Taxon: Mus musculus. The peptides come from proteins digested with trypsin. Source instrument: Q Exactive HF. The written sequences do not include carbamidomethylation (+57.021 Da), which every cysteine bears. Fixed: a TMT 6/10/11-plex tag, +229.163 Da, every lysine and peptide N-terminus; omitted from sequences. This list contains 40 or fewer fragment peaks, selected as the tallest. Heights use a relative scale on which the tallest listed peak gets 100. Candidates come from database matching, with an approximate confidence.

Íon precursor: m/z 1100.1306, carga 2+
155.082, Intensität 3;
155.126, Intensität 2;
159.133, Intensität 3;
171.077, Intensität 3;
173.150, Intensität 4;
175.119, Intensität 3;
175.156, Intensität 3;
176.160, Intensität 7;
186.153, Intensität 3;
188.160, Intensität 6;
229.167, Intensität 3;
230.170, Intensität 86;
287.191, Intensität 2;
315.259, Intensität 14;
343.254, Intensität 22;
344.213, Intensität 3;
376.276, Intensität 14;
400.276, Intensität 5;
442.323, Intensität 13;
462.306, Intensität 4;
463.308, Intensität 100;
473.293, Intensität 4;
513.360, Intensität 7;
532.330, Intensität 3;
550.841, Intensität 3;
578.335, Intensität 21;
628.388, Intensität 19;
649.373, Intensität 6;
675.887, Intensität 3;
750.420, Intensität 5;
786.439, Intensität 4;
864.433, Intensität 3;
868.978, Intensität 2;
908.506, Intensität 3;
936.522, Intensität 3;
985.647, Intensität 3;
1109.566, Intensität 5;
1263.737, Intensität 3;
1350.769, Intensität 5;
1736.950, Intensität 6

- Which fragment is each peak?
  y1 +K (376.276); y2 +S (463.308); y3 +N[Deamidated] (578.335); y4 +A (649.373); y5 +T (750.420); y7 +SV (936.522); y10^2+ +KDY (786.439); b1 +I (343.254); b2 +V (442.323); b3 +A (513.360); b4 +D (628.388); b5 +K (985.647); b7 +DY (1263.737); b8 +S (1350.769); b8^2+ (675.887); b12 (1736.950); b12^2+ (868.978); a1 (315.259); int DK (473.293); cleaved tag (230.170)

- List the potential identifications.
  IVADKDYSVTAN[Deamidated]SK
Confidence: confident

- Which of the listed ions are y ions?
  y1, y2, y3, y4, y5, y7 and y10.

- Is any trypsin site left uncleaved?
  Total missed: 1 (after K5).